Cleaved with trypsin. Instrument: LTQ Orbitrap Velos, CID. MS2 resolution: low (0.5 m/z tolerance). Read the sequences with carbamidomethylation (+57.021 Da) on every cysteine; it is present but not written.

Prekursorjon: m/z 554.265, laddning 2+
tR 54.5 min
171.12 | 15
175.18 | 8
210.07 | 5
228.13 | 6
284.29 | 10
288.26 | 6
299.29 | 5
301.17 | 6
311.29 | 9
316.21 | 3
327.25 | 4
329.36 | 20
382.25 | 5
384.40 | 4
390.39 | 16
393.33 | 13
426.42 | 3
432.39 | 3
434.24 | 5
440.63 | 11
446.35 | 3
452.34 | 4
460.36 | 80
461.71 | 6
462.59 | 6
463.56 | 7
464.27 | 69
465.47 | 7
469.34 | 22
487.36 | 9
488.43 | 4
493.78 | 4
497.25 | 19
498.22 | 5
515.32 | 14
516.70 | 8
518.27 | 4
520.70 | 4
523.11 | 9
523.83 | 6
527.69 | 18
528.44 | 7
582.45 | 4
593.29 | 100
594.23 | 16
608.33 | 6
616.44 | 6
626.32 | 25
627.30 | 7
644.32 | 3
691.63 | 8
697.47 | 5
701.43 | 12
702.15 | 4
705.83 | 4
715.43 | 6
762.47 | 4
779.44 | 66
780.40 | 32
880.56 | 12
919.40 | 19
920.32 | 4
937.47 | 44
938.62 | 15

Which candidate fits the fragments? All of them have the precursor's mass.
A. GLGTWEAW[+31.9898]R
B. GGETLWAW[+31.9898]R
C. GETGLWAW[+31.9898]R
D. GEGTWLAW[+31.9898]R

Answer: A
b and y ions with a match: 16 for A, 8 for B, 8 for C and 8 for D.

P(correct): 90%
What each peak is: 593.29 y4 | 460.36 y7-H2O²⁺ | 464.27 y3 | 779.44 y5 | 937.47 y7 | 780.40 y5 isotope | 626.32 b6-H2O | 469.34 y7²⁺ | 329.36 b4 | 497.25 b5-H2O | 919.40 y7-H2O | 390.39 y5²⁺ | 594.23 y4 isotope | 938.62 y7 isotope | 171.12 b2 | 515.32 b5 | 393.33 y2 | 880.56 y6 | 487.36 a5 | 311.29 b4-H2O | 175.18 y1 | 627.30 b6-H2O isotope | 465.47 y3 isotope | 228.13 b3 | 715.43 b7 | 498.22 b5-H2O isotope | 697.47 b7-H2O | 920.32 y7-H2O isotope | 762.47 y5-NH3 | 644.32 b6 | 446.35 y3-H2O